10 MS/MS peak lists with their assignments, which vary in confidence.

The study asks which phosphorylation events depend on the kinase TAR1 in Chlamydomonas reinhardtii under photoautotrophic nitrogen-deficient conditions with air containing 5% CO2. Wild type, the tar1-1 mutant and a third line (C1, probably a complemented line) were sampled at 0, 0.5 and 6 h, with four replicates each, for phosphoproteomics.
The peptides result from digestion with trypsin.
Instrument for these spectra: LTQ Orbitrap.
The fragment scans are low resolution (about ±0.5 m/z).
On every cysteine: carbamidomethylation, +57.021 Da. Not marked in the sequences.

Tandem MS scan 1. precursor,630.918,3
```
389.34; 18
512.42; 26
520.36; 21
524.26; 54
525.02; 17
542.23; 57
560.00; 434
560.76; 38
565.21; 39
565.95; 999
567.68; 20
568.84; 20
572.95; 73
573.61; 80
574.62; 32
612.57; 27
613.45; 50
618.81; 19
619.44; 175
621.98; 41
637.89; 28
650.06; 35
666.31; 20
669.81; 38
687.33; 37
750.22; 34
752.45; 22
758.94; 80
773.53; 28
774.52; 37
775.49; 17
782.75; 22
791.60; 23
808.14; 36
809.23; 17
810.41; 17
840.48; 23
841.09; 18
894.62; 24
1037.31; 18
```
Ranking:
1. IYSRS[Phospho]PSS[Phospho]TNNSFDR: 0.35
2. IYSRS[Phospho]PSST[Phospho]NNSFDR: 0.20
3. IYSRS[Phospho]PS[Phospho]STNNSFDR: 0.15
Peak annotations (first sequence):
mz,ion
520.36,b4
524.26,y4
687.33,b5
758.94,y13-H3PO4++
773.53,b7-H3PO4
840.48,y14-H3PO4++

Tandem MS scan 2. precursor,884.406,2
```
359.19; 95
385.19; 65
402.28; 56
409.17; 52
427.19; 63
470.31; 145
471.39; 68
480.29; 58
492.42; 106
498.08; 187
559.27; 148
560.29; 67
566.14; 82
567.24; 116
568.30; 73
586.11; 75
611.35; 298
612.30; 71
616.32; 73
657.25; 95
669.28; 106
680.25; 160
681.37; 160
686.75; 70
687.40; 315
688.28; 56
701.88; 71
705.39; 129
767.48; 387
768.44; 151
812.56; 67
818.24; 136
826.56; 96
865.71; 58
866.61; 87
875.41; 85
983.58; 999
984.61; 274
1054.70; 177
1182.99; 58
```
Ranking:
1. YPS[Phospho]ASGAAPPSAAASLGGR: 0.65
2. YPSAS[Phospho]GAAPPSAAASLGGR: 0.25
Peak annotations (first sequence):
mz,ion
385.19,y4-NH3
402.28,y4
492.42,y11++
586.11,b5
616.32,b7-H3PO4
687.40,b8-H3PO4
688.28,b8-H3PO4 isotope
705.39,y17-H3PO4++
767.48,b8-H2O
768.44,b8-H2O isotope
875.41,precursor-H2O++
983.58,y11
984.61,y11 isotope
1054.70,y12

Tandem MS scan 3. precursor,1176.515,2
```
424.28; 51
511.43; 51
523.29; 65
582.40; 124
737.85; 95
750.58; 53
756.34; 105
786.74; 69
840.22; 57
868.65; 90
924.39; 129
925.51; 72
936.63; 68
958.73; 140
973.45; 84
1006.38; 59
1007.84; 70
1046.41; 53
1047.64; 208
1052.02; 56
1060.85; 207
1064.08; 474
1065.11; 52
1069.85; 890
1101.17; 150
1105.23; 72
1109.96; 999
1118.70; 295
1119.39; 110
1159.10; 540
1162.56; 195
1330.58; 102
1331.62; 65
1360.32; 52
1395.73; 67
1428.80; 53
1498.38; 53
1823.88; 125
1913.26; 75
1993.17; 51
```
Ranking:
1. [Gln->pyro-Glu]-QELESLRS[Phospho]SS[Phospho]PAPASSAPAPAR: 0.30
2. [Gln->pyro-Glu]-QELES[Phospho]LRSSS[Phospho]PAPASSAPAPAR: 0.25
3. [Gln->pyro-Glu]-QELESLRSS[Phospho]S[Phospho]PAPASSAPAPAR: 0.20
4. [Gln->pyro-Glu]-QELESLRS[Phospho]S[Phospho]SPAPASSAPAPAR: 0.05
Peak annotations (first sequence):
mz,ion
511.43,y5
582.40,y6
756.34,y8
924.39,y10
925.51,y10 isotope
1006.38,b8
1047.64,y20-H2O++
1162.56,b10-H3PO4
1330.58,b12-H3PO4
1331.62,b12-H3PO4 isotope
1498.38,b14-H3PO4
1823.88,b17-H2O

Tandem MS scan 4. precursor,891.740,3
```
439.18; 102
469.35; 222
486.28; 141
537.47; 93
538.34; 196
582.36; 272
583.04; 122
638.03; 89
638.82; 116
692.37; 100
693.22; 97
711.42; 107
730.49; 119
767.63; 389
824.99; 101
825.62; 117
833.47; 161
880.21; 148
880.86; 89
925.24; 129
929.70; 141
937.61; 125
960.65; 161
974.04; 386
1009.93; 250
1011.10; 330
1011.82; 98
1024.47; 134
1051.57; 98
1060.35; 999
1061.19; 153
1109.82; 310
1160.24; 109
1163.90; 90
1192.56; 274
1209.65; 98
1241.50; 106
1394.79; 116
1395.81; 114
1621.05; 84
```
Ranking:
1. QQAQVTAAEDTAS[Phospho]EPEPEPKPVDR: 0.70
2. QQAQVTAAEDT[Phospho]ASEPEPEPKPVDR: 0.25
Peak annotations (first sequence):
mz,ion
439.18,b4-NH3
469.35,y8++ or y4-NH3
486.28,y4
538.34,b5-NH3
582.36,y10++
711.42,y6
730.49,y12++
767.63,y14-H3PO4++
824.99,y15-H3PO4++
925.24,y17-H3PO4++
937.61,y8
960.65,y18-H3PO4++
974.04,y17++
1009.93,y18++
1011.10,y19-H3PO4++
1024.47,b10-H2O
1060.35,y19++
1109.82,y20++
1160.24,y22-H3PO4++
1192.56,b22++
1241.50,b23-NH3++ or b23-H2O++

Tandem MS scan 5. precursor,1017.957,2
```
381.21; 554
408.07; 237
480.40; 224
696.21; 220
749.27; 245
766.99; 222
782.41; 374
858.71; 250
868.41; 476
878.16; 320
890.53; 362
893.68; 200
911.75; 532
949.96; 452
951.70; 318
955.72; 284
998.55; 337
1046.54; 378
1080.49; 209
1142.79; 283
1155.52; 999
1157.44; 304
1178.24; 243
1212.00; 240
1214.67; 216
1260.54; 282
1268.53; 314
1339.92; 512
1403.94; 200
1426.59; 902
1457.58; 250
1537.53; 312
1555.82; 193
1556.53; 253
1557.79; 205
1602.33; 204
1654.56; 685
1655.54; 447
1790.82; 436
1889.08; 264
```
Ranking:
1. [Acetyl]-S[Phospho]QASLSALEAQM[Oxidation]AEVYAK: 0.65
2. [Acetyl]-SQAS[Phospho]LSALEAQM[Oxidation]AEVYAK: 0.30
Peak annotations (first sequence):
mz,ion
381.21,y3 or a3
480.40,y4
696.21,b6
749.27,b7-H2O
766.99,b7
782.41,b8-H3PO4
955.72,y8
1080.49,b10
1155.52,y10
1268.53,y11
1339.92,y12
1426.59,y13 or b13
1457.58,b14-H3PO4
1537.53,b14-H2O
1555.82,b14
1556.53,b15-H3PO4
1654.56,b15
1655.54,b15 isotope
1790.82,b17-H3PO4
1889.08,b17

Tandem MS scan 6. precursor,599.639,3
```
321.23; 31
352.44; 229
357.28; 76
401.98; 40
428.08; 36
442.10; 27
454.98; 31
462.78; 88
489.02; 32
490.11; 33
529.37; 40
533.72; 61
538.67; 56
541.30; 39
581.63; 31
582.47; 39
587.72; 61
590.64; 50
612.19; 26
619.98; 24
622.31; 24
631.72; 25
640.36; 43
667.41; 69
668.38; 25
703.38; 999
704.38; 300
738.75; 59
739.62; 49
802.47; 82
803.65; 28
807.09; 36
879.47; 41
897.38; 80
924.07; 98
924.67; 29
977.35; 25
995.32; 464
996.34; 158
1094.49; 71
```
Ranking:
1. S[Phospho]TSVVLAEGAVPSVVSSK: 0.40
2. STS[Phospho]VVLAEGAVPSVVSSK: 0.25
3. ST[Phospho]SVVLAEGAVPSVVSSK: 0.20
Peak annotations (first sequence):
mz,ion
321.23,y3
352.44,y7++
357.28,b4-H3PO4
462.78,b9++
622.31,y13++
667.41,b6
668.38,b6 isotope
703.38,y7
704.38,y7 isotope
802.47,y8
803.65,y8 isotope
897.38,b10-H3PO4
995.32,b10
996.34,b10 isotope
1094.49,b11

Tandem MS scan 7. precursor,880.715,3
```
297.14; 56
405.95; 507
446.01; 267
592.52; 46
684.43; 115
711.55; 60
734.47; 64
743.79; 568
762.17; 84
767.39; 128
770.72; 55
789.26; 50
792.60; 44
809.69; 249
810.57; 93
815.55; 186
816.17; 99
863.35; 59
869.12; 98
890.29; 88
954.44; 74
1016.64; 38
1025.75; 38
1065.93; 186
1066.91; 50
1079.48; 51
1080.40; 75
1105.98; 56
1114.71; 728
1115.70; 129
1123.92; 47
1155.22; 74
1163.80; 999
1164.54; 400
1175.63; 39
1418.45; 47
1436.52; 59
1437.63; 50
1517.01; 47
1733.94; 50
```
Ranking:
1. AATAPS[Phospho]GSENGAVAIEEDPRPTS[Phospho]PR: 0.30
2. AATAPSGS[Phospho]ENGAVAIEEDPRPTS[Phospho]PR: 0.30
3. AATAPS[Phospho]GS[Phospho]ENGAVAIEEDPRPTSPR: 0.15
Peak annotations (first sequence):
mz,ion
297.14,b4-H2O
446.01,y7++
743.79,y20+++
767.39,y22-H3PO4+++
789.26,y15-H3PO4++
792.60,y7-H3PO4
809.69,y14++ or b17-H2O++
890.29,y7
954.44,y18-H3PO4++
1065.93,y20-H3PO4++
1105.98,y20-H2O++
1114.71,y21-H3PO4++ or y20++
1163.80,y21++

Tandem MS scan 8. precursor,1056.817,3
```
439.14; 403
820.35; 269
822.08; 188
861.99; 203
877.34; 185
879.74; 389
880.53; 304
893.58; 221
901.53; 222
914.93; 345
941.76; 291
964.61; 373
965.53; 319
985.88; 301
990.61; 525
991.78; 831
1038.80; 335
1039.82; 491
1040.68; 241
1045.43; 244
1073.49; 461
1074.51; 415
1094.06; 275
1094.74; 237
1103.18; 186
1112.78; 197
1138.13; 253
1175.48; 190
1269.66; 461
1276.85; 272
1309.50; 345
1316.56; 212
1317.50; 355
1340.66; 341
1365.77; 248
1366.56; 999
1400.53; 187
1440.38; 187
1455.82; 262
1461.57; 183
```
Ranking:
1. ALLS[Phospho]HTLSGIPVAASNTSEGAM[Oxidation]SGPGNIS[Phospho]PR: 0.35
2. ALLSHTLS[Phospho]GIPVAASNTSEGAM[Oxidation]SGPGNIS[Phospho]PR: 0.30
3. ALLSHT[Phospho]LSGIPVAASNTSEGAM[Oxidation]SGPGNIS[Phospho]PR: 0.20
Peak annotations (first sequence):
mz,ion
439.14,y3
820.35,y7
877.34,y8
879.74,y17++
914.93,y18++
1045.43,a10
1073.49,b10
1094.06,b22-H2O++
1103.18,b22++
1175.48,b24++
1269.66,b12
1309.50,b27++
1316.56,b28-H3PO4++
1340.66,b13
1365.77,b28++
1400.53,b29-H3PO4++
1440.38,b29-H2O++

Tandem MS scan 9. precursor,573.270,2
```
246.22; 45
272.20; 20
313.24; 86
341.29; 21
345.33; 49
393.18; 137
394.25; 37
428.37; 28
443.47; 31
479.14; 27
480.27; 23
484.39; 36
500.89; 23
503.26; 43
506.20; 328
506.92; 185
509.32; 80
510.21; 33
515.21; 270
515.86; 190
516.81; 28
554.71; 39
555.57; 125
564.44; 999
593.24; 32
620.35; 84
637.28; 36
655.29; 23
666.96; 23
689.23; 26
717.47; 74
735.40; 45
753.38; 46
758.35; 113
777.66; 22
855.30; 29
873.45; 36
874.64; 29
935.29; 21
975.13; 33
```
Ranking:
1. LGTSS[Phospho]VQFAR: 0.85
2. LGTS[Phospho]SVQFAR: 0.15
Monoisotopic mass: 1144.5278 Da
Matched intensity: 45%
Order taken from the database: L1-T3, S4-S5, V6-Q7, A9-R10
Peak annotations (first sequence):
mz,ion
246.22,y2
272.20,b3
341.29,b4-H2O
345.33,y6-H3PO4++
393.18,y3
428.37,b5-H3PO4
503.26,y4-H2O
564.44,precursor-H2O++
620.35,y5
655.29,b7-H3PO4
689.23,y6-H3PO4
735.40,b7-H2O
753.38,b7
873.45,b9-H3PO4

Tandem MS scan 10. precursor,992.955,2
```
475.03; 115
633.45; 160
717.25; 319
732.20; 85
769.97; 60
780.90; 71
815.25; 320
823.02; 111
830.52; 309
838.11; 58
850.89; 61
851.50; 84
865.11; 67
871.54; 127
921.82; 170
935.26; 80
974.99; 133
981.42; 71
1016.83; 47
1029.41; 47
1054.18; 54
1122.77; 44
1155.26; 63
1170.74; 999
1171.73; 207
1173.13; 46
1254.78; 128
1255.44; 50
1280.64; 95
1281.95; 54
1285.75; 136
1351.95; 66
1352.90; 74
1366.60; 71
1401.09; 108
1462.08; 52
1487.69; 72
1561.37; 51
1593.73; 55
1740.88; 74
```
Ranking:
1. TGS[Phospho]VGAM[Oxidation]DPGGAGVVGTTGGLK: 0.60
2. T[Phospho]GSVGAM[Oxidation]DPGGAGVVGTTGGLK: 0.35
Peak annotations (first sequence):
mz,ion
475.03,y5
633.45,y7
717.25,b8-H3PO4 or y16++
732.20,y8
780.90,y18++
815.25,b8
830.52,y19++
865.11,y20-H3PO4++
871.54,b10-H3PO4 or y10-NH3
1016.83,y12
1170.74,y14
1171.73,y14 isotope
1254.78,b15-H3PO4
1285.75,y15
1593.73,b18-H2O
1740.88,b21-H3PO4